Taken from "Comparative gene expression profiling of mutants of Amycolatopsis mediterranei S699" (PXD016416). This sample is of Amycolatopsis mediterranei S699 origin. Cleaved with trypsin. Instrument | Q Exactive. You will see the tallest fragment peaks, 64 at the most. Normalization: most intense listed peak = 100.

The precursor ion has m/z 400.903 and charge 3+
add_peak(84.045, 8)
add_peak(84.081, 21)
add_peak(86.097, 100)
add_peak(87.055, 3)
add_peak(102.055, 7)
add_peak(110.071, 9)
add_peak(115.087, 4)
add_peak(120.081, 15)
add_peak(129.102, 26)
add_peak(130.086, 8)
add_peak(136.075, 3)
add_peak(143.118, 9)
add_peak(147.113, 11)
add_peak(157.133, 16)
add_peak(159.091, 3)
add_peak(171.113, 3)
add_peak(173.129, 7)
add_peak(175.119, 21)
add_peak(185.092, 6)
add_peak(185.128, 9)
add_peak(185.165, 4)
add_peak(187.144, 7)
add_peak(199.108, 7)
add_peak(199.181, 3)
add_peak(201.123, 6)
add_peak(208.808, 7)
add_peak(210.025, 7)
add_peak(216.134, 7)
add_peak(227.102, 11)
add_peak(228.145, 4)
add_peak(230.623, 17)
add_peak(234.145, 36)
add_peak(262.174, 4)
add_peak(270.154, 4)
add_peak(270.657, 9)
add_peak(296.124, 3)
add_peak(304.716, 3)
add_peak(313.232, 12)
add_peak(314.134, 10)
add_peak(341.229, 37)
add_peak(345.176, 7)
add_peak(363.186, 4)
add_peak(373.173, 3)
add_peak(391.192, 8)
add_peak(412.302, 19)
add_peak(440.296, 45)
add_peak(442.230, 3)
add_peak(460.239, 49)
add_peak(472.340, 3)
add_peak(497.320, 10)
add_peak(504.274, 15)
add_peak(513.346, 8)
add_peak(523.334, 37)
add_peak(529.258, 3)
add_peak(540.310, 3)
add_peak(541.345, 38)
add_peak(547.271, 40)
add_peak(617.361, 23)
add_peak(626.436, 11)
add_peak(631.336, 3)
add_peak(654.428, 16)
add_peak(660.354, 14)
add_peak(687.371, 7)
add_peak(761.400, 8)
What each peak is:
84.05 imm. E-H2O
84.08 imm. K-NH3
86.10 imm. L/I
102.06 imm. E
129.10 y1-H2O
130.09 y1-NH3
147.11 y1
157.13 int(AI-CO)
173.13 int(VT-CO)
185.09 int(SP)
185.13 int(AI)
199.11 int(PE-CO)
201.12 int(VT)
216.13 y2-H2O
227.10 int(PE)
228.15 b2
230.62 y4²⁺
234.15 y2
262.17 b5-H2O²⁺
296.12 int(SPE-H2O)
313.23 a3
314.13 int(SPE)
341.23 b3
345.18 y3-H2O
363.19 y3
412.30 a4
440.30 b4
442.23 y4-H2O
460.24 y4
513.35 a5
523.33 b5-H2O
529.26 y5-H2O
541.35 b5
547.27 y5
626.44 a6
654.43 b6
660.35 y6
761.40 y7
ID: RAIVTLSPESK, confident, 99%
Modifications: none | Theoretical neutral mass: 1199.6874 Da | Backbone bonds with an ion: 9 of 10 | Source protein: Large ribosomal subunit protein uL23 (rplW, A0A9R0NRA8) | Position in protein: 83-93 | Measured neutral mass: 1199.687 Da | Order not shown by the fragments: R1-A2